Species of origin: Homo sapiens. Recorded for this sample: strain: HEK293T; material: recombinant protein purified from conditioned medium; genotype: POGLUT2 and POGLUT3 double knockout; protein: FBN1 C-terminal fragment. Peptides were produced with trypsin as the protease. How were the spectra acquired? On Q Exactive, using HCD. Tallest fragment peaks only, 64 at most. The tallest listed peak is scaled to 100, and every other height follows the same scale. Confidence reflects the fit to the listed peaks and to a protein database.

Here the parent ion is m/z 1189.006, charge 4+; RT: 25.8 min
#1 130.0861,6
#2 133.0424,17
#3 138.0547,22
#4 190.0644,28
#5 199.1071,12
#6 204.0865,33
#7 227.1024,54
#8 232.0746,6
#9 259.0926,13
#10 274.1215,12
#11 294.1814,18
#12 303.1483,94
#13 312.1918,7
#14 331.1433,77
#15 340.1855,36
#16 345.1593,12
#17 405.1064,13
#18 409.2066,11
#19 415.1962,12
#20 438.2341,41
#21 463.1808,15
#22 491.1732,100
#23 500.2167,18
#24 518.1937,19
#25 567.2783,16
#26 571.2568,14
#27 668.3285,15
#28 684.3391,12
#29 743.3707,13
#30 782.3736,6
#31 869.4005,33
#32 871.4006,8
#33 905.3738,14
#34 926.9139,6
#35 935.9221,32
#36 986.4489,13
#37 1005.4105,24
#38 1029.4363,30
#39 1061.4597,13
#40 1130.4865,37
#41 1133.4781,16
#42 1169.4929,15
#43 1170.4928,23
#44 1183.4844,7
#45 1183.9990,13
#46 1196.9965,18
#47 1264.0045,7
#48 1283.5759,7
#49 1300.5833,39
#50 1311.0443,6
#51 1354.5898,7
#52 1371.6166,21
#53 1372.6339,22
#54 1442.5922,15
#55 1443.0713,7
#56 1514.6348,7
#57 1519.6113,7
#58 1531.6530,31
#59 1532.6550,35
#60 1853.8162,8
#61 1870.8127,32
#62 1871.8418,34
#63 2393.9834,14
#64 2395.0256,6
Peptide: (+57.02)-C(+57.02)IC(+57.02)PPGYSLQNEKC(+57.02)EDIDEC(+57.02)VEEPEIC(+57.02)ALGTC(+57.02)SNTEGSFK
Certainty: 40%
Observed mass: 4751.995 Da
Peaks accounted for:
- y2 +FK, 294.1814
- y4 +GS, 438.2341
- y5 +E, 567.2783
- y6 +T, 668.3285
- y7 +N, 782.3736
- y8 +S, 869.4005
- y9 +C(+57.02), 1029.4363
- y10 +T, 1130.4865
- y12 +LG, 1300.5833
- y13 +A, 1371.6166
- y14 +C(+57.02), 1531.6530
- y17 +PEI, 1870.8127
- y17²⁺, 935.9221
- b2 +(+57.02)-C(+57.02)I, 331.1433
- b3 +C(+57.02), 491.1732
- b7, 905.3738
- b17²⁺, 1061.4597
- b19²⁺ +DE, 1183.4844
- y1-NH3, 130.0861
- y11-H2O, 1169.4929
- y11-NH3, 1170.4928
- y12-NH3, 1283.5759
- y13-NH3, 1354.5898
- y14-NH3, 1514.6348
- y17-NH3, 1853.8162
- y17-H2O²⁺, 926.9139
- a1, 190.0644
- a2, 303.1483
- a3, 463.1808
- int(EP-CO), 199.1071
- int(EP), 227.1024
- int(C(+57.02)A), 232.0746
- int(EE), 259.0926
- int(IC(+57.02)), 274.1215
- int(PEI), 340.1855
- int(IC(+57.02)A), 345.1593
- int(C(+57.02)ED), 405.1064
- int(PPGY), 415.1962
- int(PEIC(+57.02)), 500.2167
- int(C(+57.02)EDI), 518.1937
- int(PEIC(+57.02)A), 571.2568
- int(PEIC(+57.02)AL), 684.3391
- imm. C(cam), 133.0424
- y14 13C, 1532.6550